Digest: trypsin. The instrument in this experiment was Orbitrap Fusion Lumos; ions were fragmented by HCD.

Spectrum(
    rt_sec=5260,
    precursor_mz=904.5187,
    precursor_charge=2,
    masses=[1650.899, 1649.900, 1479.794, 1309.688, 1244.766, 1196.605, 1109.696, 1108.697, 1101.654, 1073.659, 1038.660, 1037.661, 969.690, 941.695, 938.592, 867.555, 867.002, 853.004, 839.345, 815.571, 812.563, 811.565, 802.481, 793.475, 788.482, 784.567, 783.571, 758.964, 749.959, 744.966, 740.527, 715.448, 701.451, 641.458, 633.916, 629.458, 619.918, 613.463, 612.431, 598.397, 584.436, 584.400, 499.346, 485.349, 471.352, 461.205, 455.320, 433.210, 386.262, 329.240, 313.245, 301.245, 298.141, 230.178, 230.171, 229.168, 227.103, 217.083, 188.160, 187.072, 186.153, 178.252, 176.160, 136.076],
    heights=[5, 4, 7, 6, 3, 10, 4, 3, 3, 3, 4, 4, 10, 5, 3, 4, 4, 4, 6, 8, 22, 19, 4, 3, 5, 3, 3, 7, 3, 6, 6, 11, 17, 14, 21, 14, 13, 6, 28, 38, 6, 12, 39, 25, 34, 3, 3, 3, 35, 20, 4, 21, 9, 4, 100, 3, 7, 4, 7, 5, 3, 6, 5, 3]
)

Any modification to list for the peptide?
Yes. To report: a TMT 6/10/11-plex tag on the N-terminus and a TMT 6/10/11-plex tag on K5.

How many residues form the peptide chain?
The peptide has 13 residues.

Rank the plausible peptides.
1) (tmt)-VGILK(tmt)PEAYSSEG 99%

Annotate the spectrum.
230.171 cleaved tag
499.346 b3
598.397 b7^2
386.262 b2
471.352 a3
612.431 b4
301.245 a1
633.916 b8^2
329.240 b1
641.458 internal GILK(tmt)
715.448 b9^2
1196.605 y9
969.690 b5
298.141 internal PEA
758.964 b10^2
227.103 internal PE
1479.794 y12
584.436 a4
839.345 y8
1309.688 y10
941.695 a5
187.072 y2-H2O
802.481 b11^2
217.083 internal SE
867.002 b12^2
793.475 b11-H2O^2
455.320 internal K(tmt)P
136.076 immonium Y
749.959 b10-H2O^2
461.205 internal PEAY